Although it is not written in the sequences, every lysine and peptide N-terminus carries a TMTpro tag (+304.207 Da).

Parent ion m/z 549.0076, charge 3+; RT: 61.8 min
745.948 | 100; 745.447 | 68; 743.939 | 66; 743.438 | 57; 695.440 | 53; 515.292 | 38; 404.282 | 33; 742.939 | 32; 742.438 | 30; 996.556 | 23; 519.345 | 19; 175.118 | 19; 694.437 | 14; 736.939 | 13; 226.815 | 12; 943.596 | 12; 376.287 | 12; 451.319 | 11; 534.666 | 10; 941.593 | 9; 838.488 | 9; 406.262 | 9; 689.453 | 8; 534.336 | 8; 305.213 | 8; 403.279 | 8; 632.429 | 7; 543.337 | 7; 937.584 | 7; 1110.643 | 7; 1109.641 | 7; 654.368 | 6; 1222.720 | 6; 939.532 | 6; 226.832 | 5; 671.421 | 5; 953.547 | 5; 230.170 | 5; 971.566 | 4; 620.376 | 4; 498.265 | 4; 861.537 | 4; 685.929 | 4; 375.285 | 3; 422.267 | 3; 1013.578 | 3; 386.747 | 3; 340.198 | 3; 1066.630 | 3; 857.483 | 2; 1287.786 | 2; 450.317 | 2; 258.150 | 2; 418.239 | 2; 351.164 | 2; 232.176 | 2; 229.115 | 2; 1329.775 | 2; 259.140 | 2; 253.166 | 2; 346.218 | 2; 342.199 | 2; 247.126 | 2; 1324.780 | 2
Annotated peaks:
  175.12 y1
  418.24 y4
  515.29 y5
  258.15 y5++
  1013.58 y10
  620.38 y12++
  406.26 b1
  519.35 b2
  632.43 b3
  689.45 b4
  861.54 b6
  259.14 y2-NH3
  498.27 y5-NH3
  654.37 y6-NH3
  838.49 y8-NH3
  939.53 y9-NH3
  996.56 y10-NH3
  1109.64 y11-NH3
  1222.72 y12-NH3
  543.34 prec-NH3+++
  305.21 intact tag
  1110.64 y11-NH3 iso1
Peptide: TLLGTALRPAATR (0.99)
PTMs: only the fixed ones | Molecular formula: C66[13C]7H130N20[15N]2O20 | Calculated mass: 1644.0007 Da | Error: +0.1 ppm | Cleavages seen: 8 of 12 | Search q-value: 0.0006 | Observed mass: 1644.001 Da | Order not shown by the fragments: T5-A6, L7-R8, A10-T12

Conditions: The proteins underwent trypsin digestion. Recorded on Orbitrap Fusion Lumos.